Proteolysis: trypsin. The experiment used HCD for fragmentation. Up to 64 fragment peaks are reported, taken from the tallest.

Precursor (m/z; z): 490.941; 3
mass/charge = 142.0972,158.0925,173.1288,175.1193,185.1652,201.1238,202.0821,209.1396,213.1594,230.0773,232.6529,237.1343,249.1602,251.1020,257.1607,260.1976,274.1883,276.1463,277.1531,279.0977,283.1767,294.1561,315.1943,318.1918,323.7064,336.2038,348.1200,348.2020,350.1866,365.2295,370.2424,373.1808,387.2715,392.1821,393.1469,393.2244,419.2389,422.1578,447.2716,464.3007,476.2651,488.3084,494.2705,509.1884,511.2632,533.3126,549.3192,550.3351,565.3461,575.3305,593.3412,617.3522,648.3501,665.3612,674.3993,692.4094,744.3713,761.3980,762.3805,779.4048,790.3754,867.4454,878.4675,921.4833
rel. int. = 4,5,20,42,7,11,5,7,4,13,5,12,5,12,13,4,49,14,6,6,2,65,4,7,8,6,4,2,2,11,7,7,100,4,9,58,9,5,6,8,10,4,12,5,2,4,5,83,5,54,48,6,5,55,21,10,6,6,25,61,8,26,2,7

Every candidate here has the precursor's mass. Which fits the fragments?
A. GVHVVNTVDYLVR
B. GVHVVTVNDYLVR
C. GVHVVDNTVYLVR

Select B (GVHVVTVNDYLVR). b and y ion matches: 8 for A, 12 for B and 7 for C.

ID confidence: 98%
Peaks accounted for: 158.0925 is y1-NH3 | 173.1288 is int VT-CO | 175.1193 is y1 | 185.1652 is int LV-CO | 201.1238 is int VT | 202.0821 is int ND-CO | 209.1396 is int VH-CO | 213.1594 is int LV | 230.0773 is int ND | 237.1343 is int VH | 249.1602 is int YL-CO | 251.1020 is int DY-CO | 257.1607 is y2-NH3 | 274.1883 is y2 | 276.1463 is b3-H2O | 277.1531 is int YL | 279.0977 is int DY | 294.1561 is b3 | 336.2038 is int VHV | 365.2295 is a4 | 370.2424 is y3-NH3 | 387.2715 is y3 | 392.1821 is int DYL | 393.2244 is b4 | 533.3126 is y4-NH3 | 550.3351 is y4 | 565.3461 is a6 | 575.3305 is b6-H2O | 593.3412 is b6 | 665.3612 is y5 | 674.3993 is b7-H2O | 692.4094 is b7 | 761.3980 is y6-H2O | 762.3805 is y6-NH3 | 779.4048 is y6 | 878.4675 is y7 | 921.4833 is b9